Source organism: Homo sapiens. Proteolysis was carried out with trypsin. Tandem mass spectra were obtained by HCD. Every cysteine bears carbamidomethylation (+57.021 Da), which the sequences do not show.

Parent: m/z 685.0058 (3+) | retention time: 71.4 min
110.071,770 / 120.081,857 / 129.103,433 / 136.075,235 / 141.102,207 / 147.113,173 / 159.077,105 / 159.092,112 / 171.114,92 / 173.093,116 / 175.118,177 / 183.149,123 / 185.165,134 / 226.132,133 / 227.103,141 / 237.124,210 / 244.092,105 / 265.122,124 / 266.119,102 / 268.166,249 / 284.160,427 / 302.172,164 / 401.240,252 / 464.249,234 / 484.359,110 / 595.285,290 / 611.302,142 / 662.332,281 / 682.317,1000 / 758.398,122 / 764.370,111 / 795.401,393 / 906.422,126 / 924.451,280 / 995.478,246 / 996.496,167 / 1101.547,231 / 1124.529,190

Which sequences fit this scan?
STLVLGEGATEAEISMTSTR (prob. 0.99)

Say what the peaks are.
* 171.114 = internal LG
* 173.093 = internal AT
* 175.118 = y1
* 244.092 = internal GEG
* 284.160 = b3-H2O
* 302.172 = b3
* 401.240 = b4
* 464.249 = y4
* 595.285 = y5
* 682.317 = y6
* 795.401 = y7
* 906.422 = y8-H2O
* 924.451 = y8
* 995.478 = y9
* 1124.529 = y10

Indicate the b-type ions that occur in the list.
b3 and b4.

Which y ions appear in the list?
y1, y4, y5, y6, y7, y8, y9 and y10.

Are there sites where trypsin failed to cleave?
Missed sites: 0.